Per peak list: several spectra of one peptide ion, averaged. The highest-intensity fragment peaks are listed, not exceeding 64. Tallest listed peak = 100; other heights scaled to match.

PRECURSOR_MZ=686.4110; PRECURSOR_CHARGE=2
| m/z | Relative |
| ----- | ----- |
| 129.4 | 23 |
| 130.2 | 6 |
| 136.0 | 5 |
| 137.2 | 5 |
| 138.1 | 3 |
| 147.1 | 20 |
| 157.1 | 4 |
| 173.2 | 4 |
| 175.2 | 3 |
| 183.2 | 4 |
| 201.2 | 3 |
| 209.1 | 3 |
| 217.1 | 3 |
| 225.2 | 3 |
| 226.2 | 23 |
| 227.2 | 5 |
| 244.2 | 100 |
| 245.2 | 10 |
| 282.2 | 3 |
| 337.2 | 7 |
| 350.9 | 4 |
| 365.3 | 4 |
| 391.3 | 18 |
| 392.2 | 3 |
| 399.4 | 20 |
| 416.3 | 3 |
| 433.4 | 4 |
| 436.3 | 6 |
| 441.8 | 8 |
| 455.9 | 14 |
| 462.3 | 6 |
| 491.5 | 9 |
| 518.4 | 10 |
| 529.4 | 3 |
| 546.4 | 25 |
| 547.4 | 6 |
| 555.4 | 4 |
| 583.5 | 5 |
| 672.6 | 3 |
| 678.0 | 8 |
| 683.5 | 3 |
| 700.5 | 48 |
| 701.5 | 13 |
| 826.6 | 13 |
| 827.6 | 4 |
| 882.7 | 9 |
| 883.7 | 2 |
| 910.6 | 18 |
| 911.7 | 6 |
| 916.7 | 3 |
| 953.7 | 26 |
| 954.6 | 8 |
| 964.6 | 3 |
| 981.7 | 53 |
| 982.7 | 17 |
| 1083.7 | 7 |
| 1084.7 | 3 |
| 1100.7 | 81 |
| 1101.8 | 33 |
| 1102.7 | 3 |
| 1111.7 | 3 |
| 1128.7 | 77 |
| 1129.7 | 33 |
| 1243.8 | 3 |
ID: RLYIPGPLAFPK
Confidence in the match: confident
PTMs: none
Chemical formula: C68H106N16O14
Calculated mass: 1370.8074 Da
Share of listed intensity explained: 78%
Backbone bonds with an ion: 9 of 11
Order not fixed by the main ion series: R1-Y3
Labelled peaks:
136.0 Y immonium
147.1 y1
226.2 y2-H2O
244.2 y2
365.3 y7++
391.3 y3
392.2 y3 isotope
399.4 b7++
416.3 b3-NH3
433.4 b3
455.9 b8++
462.3 y4
491.5 b9++
518.4 a4
529.4 b4-NH3
546.4 b4
547.4 b4 isotope
683.5 b6-NH3
700.5 b6
701.5 b6 isotope
826.6 y8
827.6 y8 isotope
882.7 a8
910.6 b8
911.7 b8 isotope
953.7 a9
964.6 b9-NH3
981.7 b9
982.7 b9 isotope
1100.7 a10
1111.7 b10-NH3
1128.7 b10
1129.7 b10 isotope

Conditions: Species: Zea mays. These are HCD spectra. Fragment m/z values are accurate only to about 0.5.